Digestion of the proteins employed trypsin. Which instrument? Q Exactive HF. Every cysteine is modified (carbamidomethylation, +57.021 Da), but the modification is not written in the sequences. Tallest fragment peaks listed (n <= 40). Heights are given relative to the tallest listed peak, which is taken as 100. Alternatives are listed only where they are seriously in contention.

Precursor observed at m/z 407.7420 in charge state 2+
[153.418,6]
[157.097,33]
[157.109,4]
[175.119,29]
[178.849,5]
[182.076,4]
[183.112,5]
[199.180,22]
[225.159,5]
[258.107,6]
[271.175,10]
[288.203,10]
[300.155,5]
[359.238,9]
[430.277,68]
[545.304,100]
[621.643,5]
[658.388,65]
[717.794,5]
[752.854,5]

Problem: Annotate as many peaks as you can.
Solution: y1 175.12, y2 288.20, y4 545.30, y5 658.39, b2 157.10, y1-H2O 157.11, y2-NH3 271.18, internal EQ 258.11

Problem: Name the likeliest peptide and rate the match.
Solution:
#1 GVLEQLR 0.98

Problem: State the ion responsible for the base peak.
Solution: The ion y4 gives the peak at m/z 545.304; it corresponds to the last 4 residues (EQLR), charge 1+.